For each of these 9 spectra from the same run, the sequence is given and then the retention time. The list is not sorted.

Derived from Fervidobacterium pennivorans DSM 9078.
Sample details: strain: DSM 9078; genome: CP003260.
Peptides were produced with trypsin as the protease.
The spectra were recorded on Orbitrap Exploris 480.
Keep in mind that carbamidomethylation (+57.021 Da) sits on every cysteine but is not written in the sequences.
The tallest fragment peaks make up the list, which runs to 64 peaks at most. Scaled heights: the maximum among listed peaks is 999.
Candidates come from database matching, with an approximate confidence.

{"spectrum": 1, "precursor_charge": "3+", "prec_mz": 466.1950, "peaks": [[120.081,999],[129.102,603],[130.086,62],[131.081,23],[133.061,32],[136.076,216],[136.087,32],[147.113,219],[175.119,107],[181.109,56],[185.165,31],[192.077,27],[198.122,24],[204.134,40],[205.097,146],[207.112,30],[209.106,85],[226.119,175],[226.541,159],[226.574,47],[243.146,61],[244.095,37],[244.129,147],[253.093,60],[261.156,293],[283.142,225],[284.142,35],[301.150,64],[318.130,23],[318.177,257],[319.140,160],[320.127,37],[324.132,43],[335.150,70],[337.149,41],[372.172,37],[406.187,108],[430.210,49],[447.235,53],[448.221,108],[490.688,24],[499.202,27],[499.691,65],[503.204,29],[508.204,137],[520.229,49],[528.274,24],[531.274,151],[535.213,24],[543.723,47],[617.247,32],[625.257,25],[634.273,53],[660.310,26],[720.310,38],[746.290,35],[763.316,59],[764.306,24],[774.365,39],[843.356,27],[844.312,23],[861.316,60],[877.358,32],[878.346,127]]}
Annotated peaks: imm F 120.081, a2 283.142, imm Y 136.076, y8²⁺ 508.204, y7 878.346, y3 406.187, y1 175.119, y2 335.150, y8-NH3²⁺ 499.691, int HD 253.093, y7-NH3 861.316, y4 520.229, y9²⁺ 543.723, int AHD 324.132, int EN 244.095, y6-NH3 746.290, y5-NH3 617.247, y4-NH3 503.204, y8-H2O²⁺ 499.202, y10²⁺ 625.257, y9-NH3²⁺ 535.213
Candidate: FYAHDENNACR (99%)
Retention time: 15.2 min

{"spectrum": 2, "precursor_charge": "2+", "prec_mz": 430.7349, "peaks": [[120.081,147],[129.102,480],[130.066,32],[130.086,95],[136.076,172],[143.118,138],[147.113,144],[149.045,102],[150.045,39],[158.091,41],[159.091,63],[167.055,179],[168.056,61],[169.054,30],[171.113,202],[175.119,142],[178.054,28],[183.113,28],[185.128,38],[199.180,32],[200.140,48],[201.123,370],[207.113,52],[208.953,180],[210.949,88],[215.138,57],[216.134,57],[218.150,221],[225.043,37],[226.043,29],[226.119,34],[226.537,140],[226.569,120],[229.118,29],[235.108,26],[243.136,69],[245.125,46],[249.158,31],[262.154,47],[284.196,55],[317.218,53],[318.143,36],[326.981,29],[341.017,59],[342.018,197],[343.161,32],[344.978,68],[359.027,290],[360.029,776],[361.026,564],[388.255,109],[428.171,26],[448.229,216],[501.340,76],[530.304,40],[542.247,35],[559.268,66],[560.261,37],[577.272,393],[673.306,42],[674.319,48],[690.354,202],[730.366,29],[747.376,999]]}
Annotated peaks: y6 747.376, y4 577.272, y3 448.229, b2 171.113, y5 690.354, y1 175.119, a2 143.118, imm W 159.091, b3 284.196, y2 262.154, y2-NH3 245.125, y1-NH3 158.091
Candidate: IGIEWSR (99%)
Retention time: 54.6 min

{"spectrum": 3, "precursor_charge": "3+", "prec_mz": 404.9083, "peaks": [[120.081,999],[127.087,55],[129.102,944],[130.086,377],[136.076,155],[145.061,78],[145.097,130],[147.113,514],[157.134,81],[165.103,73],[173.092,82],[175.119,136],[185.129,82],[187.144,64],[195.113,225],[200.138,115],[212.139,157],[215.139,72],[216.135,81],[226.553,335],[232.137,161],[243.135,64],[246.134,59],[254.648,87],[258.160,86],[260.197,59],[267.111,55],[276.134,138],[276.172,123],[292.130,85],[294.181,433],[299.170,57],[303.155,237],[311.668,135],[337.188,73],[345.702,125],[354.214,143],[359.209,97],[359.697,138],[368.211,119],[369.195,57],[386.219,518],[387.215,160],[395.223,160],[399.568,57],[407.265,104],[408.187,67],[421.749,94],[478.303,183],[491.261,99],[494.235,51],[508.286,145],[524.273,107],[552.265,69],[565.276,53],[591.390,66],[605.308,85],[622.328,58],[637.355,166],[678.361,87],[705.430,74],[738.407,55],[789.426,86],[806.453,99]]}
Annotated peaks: imm F 120.081, y1-H2O 129.102, y1 147.113, y2 294.181, y1-NH3 130.086, b5-NH3²⁺ 303.155, y4 478.303, b4 508.286, b6-NH3²⁺ 359.697, b5²⁺ 311.668, y2-H2O 276.172, b6²⁺ 368.211, y3 407.265, b4-NH3 491.261, b7 806.453, b6-H2O²⁺ 359.209, y7²⁺ 421.749, b4²⁺ 254.648, b7-NH3 789.426, b5-NH3 605.308, int LA 185.129, int LA-CO 157.134, y6 705.430, int LE-CO 215.139, y5 591.390, int LE 243.135, b4-NH3²⁺ 246.134, b5 622.328, int NLA 299.170, int EH 267.111, int LEHN 494.235
Candidate: KLEHNLAIFK (99%)
Retention time: 35.1 min

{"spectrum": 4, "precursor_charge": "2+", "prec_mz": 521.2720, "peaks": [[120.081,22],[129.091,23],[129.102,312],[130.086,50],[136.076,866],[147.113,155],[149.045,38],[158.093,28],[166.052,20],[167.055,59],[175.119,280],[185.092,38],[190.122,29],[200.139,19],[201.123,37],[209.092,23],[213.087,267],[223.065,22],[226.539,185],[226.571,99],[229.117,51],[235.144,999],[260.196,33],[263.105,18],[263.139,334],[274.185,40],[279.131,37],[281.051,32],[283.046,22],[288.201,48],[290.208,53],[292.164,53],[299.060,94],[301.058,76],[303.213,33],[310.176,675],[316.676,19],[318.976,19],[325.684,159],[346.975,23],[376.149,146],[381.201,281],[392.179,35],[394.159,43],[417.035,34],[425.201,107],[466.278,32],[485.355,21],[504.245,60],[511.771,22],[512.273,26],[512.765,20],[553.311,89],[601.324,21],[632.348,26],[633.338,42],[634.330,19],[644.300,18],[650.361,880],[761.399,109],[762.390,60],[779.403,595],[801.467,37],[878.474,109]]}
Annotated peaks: a2 235.144, y5 650.361, imm Y 136.076, y6 779.403, b2 263.139, y6-H2O²⁺ 381.201, y1 175.119, y5²⁺ 325.684, y7 878.474, y6-H2O 761.399, y4 553.311, int YK 292.164, int VE 229.117, y5-NH3 633.338, int PS 185.092, int VE-CO 201.123, b3 392.179, y2 303.213, y3 466.278, y1-NH3 158.093, y5-H2O 632.348, y5-H2O²⁺ 316.676
Candidate: YVEPSYKR (99%)
Retention time: 18.4 min

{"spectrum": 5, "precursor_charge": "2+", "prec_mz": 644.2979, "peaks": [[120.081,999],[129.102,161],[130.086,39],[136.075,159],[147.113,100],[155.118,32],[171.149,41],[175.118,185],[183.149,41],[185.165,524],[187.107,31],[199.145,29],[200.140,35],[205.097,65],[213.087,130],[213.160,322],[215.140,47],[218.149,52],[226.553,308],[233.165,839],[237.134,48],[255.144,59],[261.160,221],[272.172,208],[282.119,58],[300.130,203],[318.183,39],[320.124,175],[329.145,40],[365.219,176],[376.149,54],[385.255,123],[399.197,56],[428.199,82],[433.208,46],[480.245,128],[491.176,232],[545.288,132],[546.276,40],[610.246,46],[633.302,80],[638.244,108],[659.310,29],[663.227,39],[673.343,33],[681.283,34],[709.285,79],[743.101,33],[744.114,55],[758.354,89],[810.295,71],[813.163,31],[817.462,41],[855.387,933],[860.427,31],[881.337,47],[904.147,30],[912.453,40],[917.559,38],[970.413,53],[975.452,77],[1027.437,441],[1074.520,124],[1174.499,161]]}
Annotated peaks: imm F 120.081, y7 855.387, a2 233.165, y9 1027.437, int DPDY 491.176, b2 261.160, y3 365.219, int FGD 320.124, y1-H2O 129.102, y10 1174.499, imm Y 136.075, int DP 213.087, y4 480.245, int PDYDF 638.244, y1 147.113, y7²⁺ 428.199, int PDYDFA 709.285, int FG 205.097, int PDY 376.149, y8 970.413, y2 218.149, b4 433.208, b3 318.183, y1-NH3 130.086, y2-H2O 200.140
Candidate: IFGDPDYDFAK (99%)
Retention time: 69.3 min

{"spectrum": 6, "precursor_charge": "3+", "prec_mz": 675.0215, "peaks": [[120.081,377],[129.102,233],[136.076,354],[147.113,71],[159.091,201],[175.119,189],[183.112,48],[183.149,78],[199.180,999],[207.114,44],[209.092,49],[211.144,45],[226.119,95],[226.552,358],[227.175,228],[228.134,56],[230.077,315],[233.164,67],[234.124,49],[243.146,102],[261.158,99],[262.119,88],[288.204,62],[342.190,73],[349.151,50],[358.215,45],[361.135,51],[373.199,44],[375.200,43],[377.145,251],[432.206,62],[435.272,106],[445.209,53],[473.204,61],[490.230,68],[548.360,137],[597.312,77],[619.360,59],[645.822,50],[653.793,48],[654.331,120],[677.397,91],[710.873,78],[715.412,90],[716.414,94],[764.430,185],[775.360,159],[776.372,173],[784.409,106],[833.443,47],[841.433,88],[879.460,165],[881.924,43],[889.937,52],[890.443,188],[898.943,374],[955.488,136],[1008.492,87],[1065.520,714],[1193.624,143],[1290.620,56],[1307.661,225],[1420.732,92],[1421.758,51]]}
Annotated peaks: a2 199.180, y9 1065.520, imm F 120.081, y15²⁺ 898.943, int DN 230.077, int DNF 377.145, b2 227.175, y11 1307.661, y1 175.119, y6 764.430, y7 879.460, y10 1193.624, y4 548.360, y16²⁺ 955.488, y11²⁺ 654.331, y13²⁺ 784.409, y3 435.272, int NK 243.146, int FL 261.158, y12 1420.732, y5 677.397, y14²⁺ 841.433, int NF 262.119, y8 1008.492, y12²⁺ 710.873, y10²⁺ 597.312, int IDNF 490.230, int FL-CO 233.164, y2 288.204, int LN 228.134, y11-NH3 1290.620, y15-H2O²⁺ 889.937, y11-NH3²⁺ 645.822, int NF-CO 234.124, int NFL 375.200
Candidate: LIDNFLNKGEDSELFLR (99%)
Retention time: 82.6 min

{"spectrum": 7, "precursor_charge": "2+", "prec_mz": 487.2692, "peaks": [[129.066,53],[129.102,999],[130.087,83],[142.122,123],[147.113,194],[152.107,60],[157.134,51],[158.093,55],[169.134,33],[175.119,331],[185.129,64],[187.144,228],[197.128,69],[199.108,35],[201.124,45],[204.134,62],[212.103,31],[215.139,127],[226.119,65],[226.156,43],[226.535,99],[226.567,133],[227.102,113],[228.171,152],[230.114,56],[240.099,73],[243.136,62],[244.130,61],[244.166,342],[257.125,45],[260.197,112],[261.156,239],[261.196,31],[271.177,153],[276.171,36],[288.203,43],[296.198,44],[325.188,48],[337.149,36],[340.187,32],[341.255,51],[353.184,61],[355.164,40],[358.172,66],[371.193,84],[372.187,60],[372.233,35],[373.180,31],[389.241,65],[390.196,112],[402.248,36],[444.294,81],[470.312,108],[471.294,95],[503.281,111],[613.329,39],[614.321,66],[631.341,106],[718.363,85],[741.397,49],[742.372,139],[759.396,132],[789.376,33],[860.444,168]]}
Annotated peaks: y1-H2O 129.102, y2 261.156, a2 187.144, y1 147.113, y7 860.444, y6-NH3 742.372, y6 759.396, b2 215.139, y3 390.196, y4 503.281, y5 631.341, y6-H2O²⁺ 371.193, y1-NH3 130.087, b2-H2O 197.128, y5-NH3 614.321, int TQQ 358.172, y4-H2O²⁺ 243.136, y2-NH3 244.130, y3-H2O 372.187, y6-H2O 741.397, b3-H2O 325.188, y5-H2O 613.329
Candidate: LTQQIENK (99%)
Retention time: 16.4 min

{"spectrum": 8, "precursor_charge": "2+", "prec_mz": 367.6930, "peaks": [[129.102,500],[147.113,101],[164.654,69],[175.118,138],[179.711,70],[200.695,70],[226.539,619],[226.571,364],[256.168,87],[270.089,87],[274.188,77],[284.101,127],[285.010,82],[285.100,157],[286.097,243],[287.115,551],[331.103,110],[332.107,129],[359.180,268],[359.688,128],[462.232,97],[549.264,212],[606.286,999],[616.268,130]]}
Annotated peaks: y6 606.286, parent-NH3²⁺ 359.180, y5 549.264, y1 175.118, y4 462.232
Candidate: KGSTGER (98%)
Retention time: 12.0 min

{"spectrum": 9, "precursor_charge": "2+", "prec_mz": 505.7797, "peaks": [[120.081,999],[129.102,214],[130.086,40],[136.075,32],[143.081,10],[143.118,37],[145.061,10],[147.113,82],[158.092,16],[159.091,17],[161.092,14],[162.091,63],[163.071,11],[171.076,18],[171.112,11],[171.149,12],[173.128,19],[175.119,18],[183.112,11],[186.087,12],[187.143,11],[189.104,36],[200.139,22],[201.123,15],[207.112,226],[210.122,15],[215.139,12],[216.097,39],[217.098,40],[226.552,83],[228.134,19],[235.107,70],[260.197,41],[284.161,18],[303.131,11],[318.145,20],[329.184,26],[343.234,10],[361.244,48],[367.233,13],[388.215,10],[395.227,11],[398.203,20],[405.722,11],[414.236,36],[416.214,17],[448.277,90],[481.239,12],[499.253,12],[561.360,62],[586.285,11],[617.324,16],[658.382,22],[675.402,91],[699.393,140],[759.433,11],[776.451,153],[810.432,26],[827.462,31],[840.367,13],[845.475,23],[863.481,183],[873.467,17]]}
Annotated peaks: imm F 120.081, a2 207.112, y1-H2O 129.102, y8 863.481, y7 776.451, y6 675.402, y4 448.277, y1 147.113, b2 235.107, y5 561.360, y3 361.244, y2 260.197, b2-H2O 217.098, y1-NH3 130.086, int TN 216.097, int TNL 329.184, y8-H2O 845.475, int NL-CO 200.139, y6-NH3 658.382, b3-H2O 318.145, int LS-CO 173.128, int NL 228.134, int STNL 416.214, int LS 201.123, int TL 215.139, int STN 303.131, int TL-CO 187.143, int LS-H2O 183.112, y3-H2O 343.234
Candidate: FSTNLSTLK (99%)
Retention time: 47.7 min